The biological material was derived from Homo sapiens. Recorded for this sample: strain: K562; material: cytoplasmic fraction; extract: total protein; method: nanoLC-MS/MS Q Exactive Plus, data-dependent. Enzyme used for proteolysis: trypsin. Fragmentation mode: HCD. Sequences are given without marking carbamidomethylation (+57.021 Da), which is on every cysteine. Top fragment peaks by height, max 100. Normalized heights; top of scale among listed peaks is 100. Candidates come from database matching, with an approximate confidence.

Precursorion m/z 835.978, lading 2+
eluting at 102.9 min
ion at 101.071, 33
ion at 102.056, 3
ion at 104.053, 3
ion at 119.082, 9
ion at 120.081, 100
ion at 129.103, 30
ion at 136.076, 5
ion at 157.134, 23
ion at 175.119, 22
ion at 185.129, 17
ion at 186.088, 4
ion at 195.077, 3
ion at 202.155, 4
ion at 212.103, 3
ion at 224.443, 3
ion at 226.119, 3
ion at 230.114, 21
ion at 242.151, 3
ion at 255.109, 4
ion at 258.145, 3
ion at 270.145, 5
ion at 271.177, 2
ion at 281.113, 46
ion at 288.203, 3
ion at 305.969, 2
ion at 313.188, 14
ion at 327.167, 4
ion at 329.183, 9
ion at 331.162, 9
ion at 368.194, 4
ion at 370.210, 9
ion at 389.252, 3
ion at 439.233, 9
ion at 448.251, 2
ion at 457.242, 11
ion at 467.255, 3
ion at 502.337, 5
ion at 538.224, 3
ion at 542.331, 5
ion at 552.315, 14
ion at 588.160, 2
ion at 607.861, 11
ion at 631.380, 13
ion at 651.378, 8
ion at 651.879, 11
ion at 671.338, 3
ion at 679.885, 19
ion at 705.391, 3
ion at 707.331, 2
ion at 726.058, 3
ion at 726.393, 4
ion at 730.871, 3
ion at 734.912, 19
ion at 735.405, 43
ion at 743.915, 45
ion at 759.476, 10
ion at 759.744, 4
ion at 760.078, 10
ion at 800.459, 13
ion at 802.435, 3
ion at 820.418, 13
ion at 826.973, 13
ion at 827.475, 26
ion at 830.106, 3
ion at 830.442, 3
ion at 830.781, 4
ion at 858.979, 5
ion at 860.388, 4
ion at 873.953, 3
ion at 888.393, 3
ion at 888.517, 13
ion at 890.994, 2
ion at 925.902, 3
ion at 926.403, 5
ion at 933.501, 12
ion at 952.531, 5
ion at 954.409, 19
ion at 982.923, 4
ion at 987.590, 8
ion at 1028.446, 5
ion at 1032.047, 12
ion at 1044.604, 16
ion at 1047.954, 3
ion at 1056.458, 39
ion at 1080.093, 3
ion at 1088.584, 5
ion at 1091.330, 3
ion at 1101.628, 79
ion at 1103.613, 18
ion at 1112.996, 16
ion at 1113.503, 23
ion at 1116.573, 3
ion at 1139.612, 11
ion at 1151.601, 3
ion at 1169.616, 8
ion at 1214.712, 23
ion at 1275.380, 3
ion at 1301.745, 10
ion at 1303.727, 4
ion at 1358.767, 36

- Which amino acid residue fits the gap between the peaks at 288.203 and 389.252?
  The peaks are 101.049 apart, matching threonine (T) with residue mass 101.048.

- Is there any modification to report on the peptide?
  No reportable modification.

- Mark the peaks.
  175.119 y1+ +R | 288.203 y2+ +L | 389.252 y3+ +T | 502.337 y4+ +L | 631.380 y5+ +E | 759.476 y6+ +K | 888.517 y7+ +E | 987.590 y8+ +V | 1044.604 y9+ +G | 1101.628 y10+ +G | 1214.712 y11+ +L | 607.861 y11++ | 1301.745 y12+ +S | 651.378 y12++ | 1358.767 y13+ +G | 679.885 y13++ | 743.915 y14++ +Q | 800.459 y15++ +L | 185.129 b2+ +AL | 313.188 b3+ +Q | 370.210 b4+ +G | 457.242 b5+ +S | 1169.616 b12+ | 271.177 y2-NH3+ | 734.912 y14-H2O++ | 735.405 y14-NH3++ | 439.233 b5-H2O+ | 552.315 b6-H2O+ | 1151.601 b12-H2O+ | 157.134 a2+ | 826.973 parent-H2O++ | 186.088 internal QG | 242.151 internal LQ | 258.145 internal EK | 101.071 imm(Q) | 102.056 imm(E) | 651.879 y12++ M+1

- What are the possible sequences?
  * ALQGSLGGVEKELTLR, 99%